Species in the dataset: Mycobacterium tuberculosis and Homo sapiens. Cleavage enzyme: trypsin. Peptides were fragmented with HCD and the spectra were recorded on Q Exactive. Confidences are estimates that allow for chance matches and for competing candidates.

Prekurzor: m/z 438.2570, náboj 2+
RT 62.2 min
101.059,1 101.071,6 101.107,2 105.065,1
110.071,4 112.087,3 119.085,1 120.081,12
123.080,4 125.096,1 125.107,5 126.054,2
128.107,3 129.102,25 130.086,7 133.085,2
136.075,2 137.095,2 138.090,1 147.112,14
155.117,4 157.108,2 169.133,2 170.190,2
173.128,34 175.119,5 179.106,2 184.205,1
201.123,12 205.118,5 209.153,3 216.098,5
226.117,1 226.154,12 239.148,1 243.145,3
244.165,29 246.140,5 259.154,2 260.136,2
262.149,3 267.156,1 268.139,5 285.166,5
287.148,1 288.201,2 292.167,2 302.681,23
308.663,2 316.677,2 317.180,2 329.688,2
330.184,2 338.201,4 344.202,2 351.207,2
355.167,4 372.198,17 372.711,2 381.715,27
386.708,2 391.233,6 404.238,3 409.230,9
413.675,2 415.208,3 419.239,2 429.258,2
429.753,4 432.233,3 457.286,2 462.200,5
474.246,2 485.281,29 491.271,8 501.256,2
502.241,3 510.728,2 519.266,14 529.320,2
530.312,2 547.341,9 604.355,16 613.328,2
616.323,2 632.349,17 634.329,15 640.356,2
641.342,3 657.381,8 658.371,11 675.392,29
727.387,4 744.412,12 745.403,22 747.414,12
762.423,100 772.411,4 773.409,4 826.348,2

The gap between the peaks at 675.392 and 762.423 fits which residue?
The gap equals 87.031 and corresponds to serine (S), which has a residue mass of 87.032.

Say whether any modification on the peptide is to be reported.
No.

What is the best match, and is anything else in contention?
LSQRFPK
Confidence: 99%
Runners-up: none

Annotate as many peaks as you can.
{"immonium Q": 101.07, "immonium K": 101.11, "immonium R-NH3": 112.09, "immonium F": 120.08, "y1-H2O": 129.10, "y1-NH3": 130.09, "y1": 147.11, "a2": 173.13, "b2": 201.12, "int. SQ": 216.10, "y2-H2O": 226.15, "b4²⁺": 243.15, "y2": 244.17, "int. QR": 285.17, "b5²⁺": 316.68, "y5-NH3²⁺": 329.69, "y5²⁺": 338.20, "int. SQR": 372.20, "y6-H2O²⁺": 372.71, "y6²⁺": 381.72, "y3": 391.23, "int. QRF": 432.23, "a4": 457.29, "b4": 485.28, "int. SQRF": 519.27, "y4-H2O": 529.32, "a5": 604.36, "b5": 632.35, "y5-NH3": 658.37, "y5": 675.39, "y6-H2O": 744.41, "y6-NH3": 745.40, "y6": 762.42}

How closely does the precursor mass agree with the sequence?
The m/z should be 438.2585 in theory, so the error is -3.5 ppm.